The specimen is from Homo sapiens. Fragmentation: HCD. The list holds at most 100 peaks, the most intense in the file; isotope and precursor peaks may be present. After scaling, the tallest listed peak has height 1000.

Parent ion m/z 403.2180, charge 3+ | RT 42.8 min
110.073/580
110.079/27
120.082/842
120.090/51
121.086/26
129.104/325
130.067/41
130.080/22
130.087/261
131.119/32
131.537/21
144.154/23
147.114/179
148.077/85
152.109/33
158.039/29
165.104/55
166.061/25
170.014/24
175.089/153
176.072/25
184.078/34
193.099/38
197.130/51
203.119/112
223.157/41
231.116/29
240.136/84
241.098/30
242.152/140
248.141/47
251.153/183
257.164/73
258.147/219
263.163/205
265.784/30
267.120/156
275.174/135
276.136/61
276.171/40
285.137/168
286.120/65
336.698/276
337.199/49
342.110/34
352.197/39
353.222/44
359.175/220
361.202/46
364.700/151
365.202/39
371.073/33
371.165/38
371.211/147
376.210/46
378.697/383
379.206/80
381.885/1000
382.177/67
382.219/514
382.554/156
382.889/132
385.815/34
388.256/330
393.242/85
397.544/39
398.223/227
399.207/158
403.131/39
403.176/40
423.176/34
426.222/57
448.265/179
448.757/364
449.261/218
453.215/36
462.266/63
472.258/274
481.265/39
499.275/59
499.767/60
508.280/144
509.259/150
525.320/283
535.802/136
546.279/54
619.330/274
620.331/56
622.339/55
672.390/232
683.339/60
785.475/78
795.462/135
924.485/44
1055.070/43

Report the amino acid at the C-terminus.
Lysine (K)

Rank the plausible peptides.
M(ox)FQLFHLQK
Confidence: near certain, 99%

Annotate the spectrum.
{"110.07": "immonium H", "120.08": "immonium F", "121.09": "immonium F isotope", "129.10": "y1-H2O", "130.09": "y1-NH3", "147.11": "y1", "223.16": "int(HL-CO)", "231.12": "b2-CH4SO", "242.15": "int(QL)", "248.14": "int(FQ-CO)", "251.15": "int(HL)", "257.16": "y2-H2O", "258.15": "y2-NH3", "263.16": "y4(2+)", "267.12": "a2", "275.17": "y2", "276.14": "int(FQ)", "285.14": "int(FH)", "336.70": "y5(2+)", "337.20": "y5(2+) isotope", "359.18": "b3-CH4SO", "381.89": "precursor-CH4SO(3+)", "382.22": "precursor-CH4SO(3+) isotope", "382.55": "precursor-CH4SO(3+) 2nd isotope", "382.89": "precursor-CH4SO(3+) 3rd isotope", "388.26": "y3", "393.24": "y6(2+)", "397.54": "precursor-NH3(3+)", "398.22": "int(LFH)", "423.18": "b3", "448.76": "y7-NH3(2+)", "449.26": "y7-NH3(2+) isotope", "472.26": "b4-CH4SO", "525.32": "y4", "619.33": "b5-CH4SO", "620.33": "b5-CH4SO isotope", "672.39": "y5", "785.48": "y6"}

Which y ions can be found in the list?
y1, y2, y3, y4, y5 and y6.